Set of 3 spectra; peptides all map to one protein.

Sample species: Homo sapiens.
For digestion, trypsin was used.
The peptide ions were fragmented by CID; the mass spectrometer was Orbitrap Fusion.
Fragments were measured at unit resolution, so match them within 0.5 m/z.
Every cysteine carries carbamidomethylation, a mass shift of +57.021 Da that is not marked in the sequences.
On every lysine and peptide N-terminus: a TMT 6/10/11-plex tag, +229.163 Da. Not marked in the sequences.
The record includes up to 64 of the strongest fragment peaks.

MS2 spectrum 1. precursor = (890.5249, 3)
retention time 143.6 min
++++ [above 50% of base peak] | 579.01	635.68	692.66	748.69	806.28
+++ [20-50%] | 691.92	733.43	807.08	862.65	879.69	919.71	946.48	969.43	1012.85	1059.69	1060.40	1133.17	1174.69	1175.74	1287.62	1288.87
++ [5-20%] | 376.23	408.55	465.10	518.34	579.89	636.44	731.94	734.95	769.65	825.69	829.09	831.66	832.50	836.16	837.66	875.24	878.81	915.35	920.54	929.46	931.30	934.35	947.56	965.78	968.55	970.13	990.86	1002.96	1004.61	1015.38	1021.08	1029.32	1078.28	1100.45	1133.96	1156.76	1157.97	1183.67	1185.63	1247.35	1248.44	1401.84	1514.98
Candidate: KNNLVEIILDINVSQLTER
Estimated probability: 99%
Other candidates: none
Marked peaks: y(4) = 518.34, y(6) +SQ = 733.43, y(7) +V = 832.50, y(8) +N = 946.48, y(9) +I = 1059.69, y(10) +D = 1174.69, y(11) +L = 1287.62, b(3)^2 +KNN = 408.55, b(4)^2 +L = 465.10, b(6) +VE = 1156.76, b(7)^2 +I = 635.68, b(9)^2 +IL = 748.69, b(10)^2 +D = 806.28, b(12)^2 +IN = 919.71, b(13)^2 +V = 969.43, b(14)^2 +S = 1012.85, b(16)^2 +QL = 1133.17, b(17)^2 +T = 1183.67, y(8)-NH3 = 929.46, b(6)^2 or y(10)-H2O^2 = 579.01, b(8)^2 or y(12)-H2O^2 = 691.92, b(11)^2 or y(15)-H2O^2 = 862.65, y(10) 13C = 1175.74

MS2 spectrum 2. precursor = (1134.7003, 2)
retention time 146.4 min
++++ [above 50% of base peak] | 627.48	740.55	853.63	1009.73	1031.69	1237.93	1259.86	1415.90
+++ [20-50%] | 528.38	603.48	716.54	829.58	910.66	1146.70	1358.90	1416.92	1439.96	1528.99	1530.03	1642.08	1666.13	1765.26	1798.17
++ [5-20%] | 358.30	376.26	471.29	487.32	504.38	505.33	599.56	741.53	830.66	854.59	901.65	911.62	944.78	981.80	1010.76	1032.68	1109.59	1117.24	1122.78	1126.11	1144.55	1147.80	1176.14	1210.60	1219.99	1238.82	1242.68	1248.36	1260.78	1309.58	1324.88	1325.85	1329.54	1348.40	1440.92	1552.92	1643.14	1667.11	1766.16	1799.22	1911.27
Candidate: QIGVLLGVLDSDIIVQK
Estimated probability: 99%
Other candidates: none
Marked peaks: y(1) +K = 376.26, y(2) +Q = 504.38, y(3) +V = 603.48, y(4) +I = 716.54, y(5) +I = 829.58, y(6) +D = 944.78, y(7) +S = 1031.69, y(8) +D = 1146.70, y(9) +L = 1259.86, y(10) +V = 1358.90, y(11) +G = 1415.90, y(12) +L = 1528.99, y(13) +L = 1642.08, y(15) +GV = 1798.17, y(16) +I = 1911.27, b(1) +Q = 358.30, b(2) +I = 471.29, b(3) +G = 528.38, b(4) +V = 627.48, b(5) +L = 740.55, b(6) +L = 853.63, b(7) +G = 910.66, b(8) +V = 1009.73, b(9) +L = 1122.78, b(10) +D = 1237.93, b(11) +S = 1324.88, b(12) +D = 1439.96, b(13) +I = 1552.92, b(14) +I = 1666.13, b(15) +V = 1765.26, y(2)-NH3 = 487.32, y(9)-NH3 = 1242.68, b(10)-H2O = 1219.99, a(4) = 599.56, b(5) 13C = 741.53, y(5) 13C = 830.66, b(6) 13C = 854.59, b(7) 13C = 911.62, b(8) 13C = 1010.76, y(7) 13C = 1032.68, y(8) 13C = 1147.80, b(10) 13C = 1238.82, y(9) 13C = 1260.78, b(11) 13C = 1325.85, y(11) 13C = 1416.92, b(12) 13C = 1440.92, y(12) 13C = 1530.03, y(13) 13C = 1643.14, b(14) 13C = 1667.11, b(15) 13C = 1766.16, y(15) 13C = 1799.22

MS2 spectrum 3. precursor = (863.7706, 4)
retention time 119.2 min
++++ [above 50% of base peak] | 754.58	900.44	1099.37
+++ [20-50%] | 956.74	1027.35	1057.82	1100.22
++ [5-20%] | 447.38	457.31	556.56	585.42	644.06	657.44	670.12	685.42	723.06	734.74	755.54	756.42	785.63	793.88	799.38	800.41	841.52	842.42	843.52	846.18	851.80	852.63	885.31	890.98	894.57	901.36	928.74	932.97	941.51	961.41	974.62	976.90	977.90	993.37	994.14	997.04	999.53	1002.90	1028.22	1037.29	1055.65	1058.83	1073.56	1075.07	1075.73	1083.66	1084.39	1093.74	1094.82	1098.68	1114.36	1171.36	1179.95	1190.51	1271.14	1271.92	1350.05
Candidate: NLQSQSSVNVIVKEEINKPPIAK
Estimated probability: 99%
Other candidates: none
Marked peaks: y(2) +AK = 447.38, y(4) +PI = 657.44, y(5) +P = 754.58, y(6)^2 +K = 556.56, y(8)^2 +IN = 670.12, y(9)^2 +E = 734.74, y(11)^2 +KE = 977.90, y(12)^2 +V = 1027.35, y(12)^3 = 685.42, y(13)^2 +I = 1083.66, y(13)^3 = 723.06, y(15)^2 +NV = 1190.51, y(21)^3 = 999.53, y(22)^3 +L = 1037.29, b(2) +NL = 457.31, b(3) +Q = 585.42, b(5) +SQ = 800.41, b(7) +SS = 974.62, b(8) +V = 1073.56, b(13)^2 = 928.74, b(14)^2 +E = 993.37, b(15)^2 +E = 1057.82, b(16)^2 +I = 1114.36, b(17)^2 +N = 1171.36, b(18)^2 +K = 1350.05, b(18)^3 = 900.44, b(21)^3 +PPI = 1002.90, y(6)-H2O = 1093.74, b(8)-H2O = 1055.65, y(5) 13C = 755.54

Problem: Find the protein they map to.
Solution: Dyslexia-associated protein KIAA0319-like protein (KIAA0319L, Q8IZA0).

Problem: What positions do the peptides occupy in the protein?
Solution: NLQSQSSVNVIVKEEINKPPIAK (674-696), KNNLVEIILDINVSQLTER (788-806), QIGVLLGVLDSDIIVQK (814-830).

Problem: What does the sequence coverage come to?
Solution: Coverage by residue: 59 of 1049 (6%).